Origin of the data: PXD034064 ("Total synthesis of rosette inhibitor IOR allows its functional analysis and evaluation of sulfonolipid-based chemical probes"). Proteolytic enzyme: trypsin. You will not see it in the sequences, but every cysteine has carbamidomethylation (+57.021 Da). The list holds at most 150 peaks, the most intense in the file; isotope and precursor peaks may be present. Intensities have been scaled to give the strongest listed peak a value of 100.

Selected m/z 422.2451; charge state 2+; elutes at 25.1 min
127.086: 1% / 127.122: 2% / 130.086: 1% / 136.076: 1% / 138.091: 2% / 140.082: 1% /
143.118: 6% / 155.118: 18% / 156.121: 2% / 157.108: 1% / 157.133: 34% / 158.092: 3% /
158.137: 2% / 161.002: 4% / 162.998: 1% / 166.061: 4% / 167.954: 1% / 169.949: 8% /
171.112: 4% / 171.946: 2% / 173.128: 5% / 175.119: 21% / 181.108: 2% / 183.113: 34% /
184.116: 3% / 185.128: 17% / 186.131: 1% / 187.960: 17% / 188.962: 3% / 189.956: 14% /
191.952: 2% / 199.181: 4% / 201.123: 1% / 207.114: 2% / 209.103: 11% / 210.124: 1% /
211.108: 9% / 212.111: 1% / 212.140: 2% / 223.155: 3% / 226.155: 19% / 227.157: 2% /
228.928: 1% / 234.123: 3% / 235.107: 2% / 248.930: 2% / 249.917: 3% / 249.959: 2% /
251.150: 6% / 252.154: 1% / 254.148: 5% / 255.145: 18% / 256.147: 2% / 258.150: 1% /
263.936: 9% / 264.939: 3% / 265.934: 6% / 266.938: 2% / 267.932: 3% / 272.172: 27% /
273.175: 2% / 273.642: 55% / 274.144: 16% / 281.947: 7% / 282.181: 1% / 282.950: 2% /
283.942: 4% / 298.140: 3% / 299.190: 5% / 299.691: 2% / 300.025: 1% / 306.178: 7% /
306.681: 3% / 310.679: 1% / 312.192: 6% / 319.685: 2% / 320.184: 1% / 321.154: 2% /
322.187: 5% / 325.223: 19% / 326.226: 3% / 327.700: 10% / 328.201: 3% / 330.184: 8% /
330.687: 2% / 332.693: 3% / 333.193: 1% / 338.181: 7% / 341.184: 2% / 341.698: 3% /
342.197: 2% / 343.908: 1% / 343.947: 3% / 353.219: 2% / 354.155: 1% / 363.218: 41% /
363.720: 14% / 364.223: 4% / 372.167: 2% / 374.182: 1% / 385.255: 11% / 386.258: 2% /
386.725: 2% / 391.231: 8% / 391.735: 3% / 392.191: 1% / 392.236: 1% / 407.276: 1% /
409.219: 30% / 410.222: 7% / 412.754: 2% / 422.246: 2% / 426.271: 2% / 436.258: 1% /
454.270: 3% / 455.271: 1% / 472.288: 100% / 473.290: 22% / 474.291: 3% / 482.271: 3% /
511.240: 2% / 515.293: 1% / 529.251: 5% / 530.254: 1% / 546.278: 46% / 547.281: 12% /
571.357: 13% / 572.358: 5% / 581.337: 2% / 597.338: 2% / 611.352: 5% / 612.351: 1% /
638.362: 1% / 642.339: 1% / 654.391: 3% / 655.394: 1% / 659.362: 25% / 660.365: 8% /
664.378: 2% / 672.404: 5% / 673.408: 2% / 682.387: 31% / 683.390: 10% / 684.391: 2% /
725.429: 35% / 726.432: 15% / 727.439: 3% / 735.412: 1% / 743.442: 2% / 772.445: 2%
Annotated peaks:
175.119,y(1)
338.181,y(2)
409.219,y(3)
546.278,y(4)
273.642,y(4)^2
659.362,y(5)
330.184,y(5)^2
772.445,y(6)
386.725,y(6)^2
185.128,b(2)
157.108,y(1)-H2O
158.092,y(1)-NH3
321.154,y(2)-NH3
392.191,y(3)-NH3
529.251,y(4)-NH3
642.339,y(5)-NH3
157.133,a(2)
422.246,prec^2
322.187,internal-IHA
372.167,internal-HAY
136.076,immonium Y
158.137,a(2) M+1
186.131,b(2) M+1
274.144,y(4)^2 M+1
330.687,y(5)^2 M+1
410.222,y(3) M+1
530.254,y(4)-NH3 M+1
547.281,y(4) M+1
660.365,y(5) M+1
Call: ALIHAYR (0.98)
Modified residues: none
Theoretical neutral mass: 842.4763 Da
Precursor mass error: -0.7 ppm
Intensity explained: 30%
Bonds covered: 6 of 6
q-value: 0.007
Organism: Echinicola pacifica